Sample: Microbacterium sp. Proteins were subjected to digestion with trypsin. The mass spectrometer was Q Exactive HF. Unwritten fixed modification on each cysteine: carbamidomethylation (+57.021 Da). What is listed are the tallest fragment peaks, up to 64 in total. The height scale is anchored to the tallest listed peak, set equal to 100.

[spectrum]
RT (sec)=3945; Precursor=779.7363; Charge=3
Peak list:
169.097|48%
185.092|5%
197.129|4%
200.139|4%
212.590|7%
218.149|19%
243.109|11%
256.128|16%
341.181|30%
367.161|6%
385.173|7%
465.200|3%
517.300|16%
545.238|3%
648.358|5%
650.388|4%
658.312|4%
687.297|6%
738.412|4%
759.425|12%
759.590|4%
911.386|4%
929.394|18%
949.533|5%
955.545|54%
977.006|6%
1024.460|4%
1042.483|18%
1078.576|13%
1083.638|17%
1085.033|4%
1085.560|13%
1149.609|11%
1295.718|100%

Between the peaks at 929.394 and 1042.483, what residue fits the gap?
A difference of 113.089 is observed; it matches leucine or isoleucine (L/I), residue mass 113.084.

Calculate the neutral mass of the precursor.
2336.187 Da, found by subtracting 1.00728 from the m/z and multiplying the difference by 3.

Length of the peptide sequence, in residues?
Number of residues: 22.

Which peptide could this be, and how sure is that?
1. PASESSQNQIPDKPVLEGLEAK (very strong, 99%)

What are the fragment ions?
b2 (169.097); PV internal (197.129); y2-H2O (200.139); y2 (218.149); QN internal (243.109); b3 (256.128); PDK internal (341.181); b4-H2O (367.161); b4 (385.173); y5 (517.300); y12 2+ (648.358); PDKPVL internal (650.388); b7 (687.297); y7 (759.425); b9-H2O (911.386); b9 (929.394); y9 (955.545); y18 2+ (977.006); b10-H2O (1024.460); b10 (1042.483); y10 (1083.638); y12 (1295.718)

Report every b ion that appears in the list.
b2, b3, b4, b7, b9 and b10.

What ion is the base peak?
The peak at m/z 1295.718 comes from y12, that is, the last 12 residues (PDKPVLEGLEAK), charge 1+.